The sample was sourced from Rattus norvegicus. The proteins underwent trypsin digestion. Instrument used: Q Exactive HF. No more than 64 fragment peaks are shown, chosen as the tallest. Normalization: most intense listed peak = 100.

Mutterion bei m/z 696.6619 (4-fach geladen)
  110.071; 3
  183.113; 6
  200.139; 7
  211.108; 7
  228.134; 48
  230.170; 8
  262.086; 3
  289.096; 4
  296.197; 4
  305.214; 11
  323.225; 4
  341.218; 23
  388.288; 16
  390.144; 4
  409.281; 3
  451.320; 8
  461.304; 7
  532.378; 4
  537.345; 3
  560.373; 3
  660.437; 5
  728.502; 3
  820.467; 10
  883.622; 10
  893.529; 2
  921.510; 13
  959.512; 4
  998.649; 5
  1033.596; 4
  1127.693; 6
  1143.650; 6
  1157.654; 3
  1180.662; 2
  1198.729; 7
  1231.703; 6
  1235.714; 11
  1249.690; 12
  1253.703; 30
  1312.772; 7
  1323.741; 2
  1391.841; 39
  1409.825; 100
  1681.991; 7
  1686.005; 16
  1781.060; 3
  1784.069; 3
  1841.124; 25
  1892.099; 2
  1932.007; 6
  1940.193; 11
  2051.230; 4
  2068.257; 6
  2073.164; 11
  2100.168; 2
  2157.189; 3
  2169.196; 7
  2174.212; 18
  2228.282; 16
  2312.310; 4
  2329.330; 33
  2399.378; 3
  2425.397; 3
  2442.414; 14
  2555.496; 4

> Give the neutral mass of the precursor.
2782.618 Da, which is the difference m/z − 1.00728 multiplied by 4.

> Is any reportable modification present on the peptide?
Yes (carbamidomethylation on C6, a TMTpro tag on K9, a TMTpro tag on K15 and a TMTpro tag on K16).

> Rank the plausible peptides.
LNLLTC[+57.0215]QVK[+304.2071]PNAEDK[+304.2071]K[+304.2071]
Assignment confidence: 0.99

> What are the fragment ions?
200.139,a2
211.108,b2-NH3
228.134,b2
262.086,internal TC[+57.0215]
289.096,internal C[+57.0215]Q
305.214,intact tag
341.218,b3
390.144,internal TC[+57.0215]Q
451.320,y1
532.378,internal VK[+304.2071]
537.345,b5-H2O
660.437,internal QVK[+304.2071]
820.467,b12-NH3(2+)
883.622,y2
959.512,internal PNAEDK[+304.2071]
998.649,y3
1127.693,y4
1198.729,y5
1312.772,y6
1409.825,y7
2051.230,y10-H2O
2312.310,y12-H2O
2425.397,y13-H2O

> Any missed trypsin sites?
Missed sites: 1, after K15.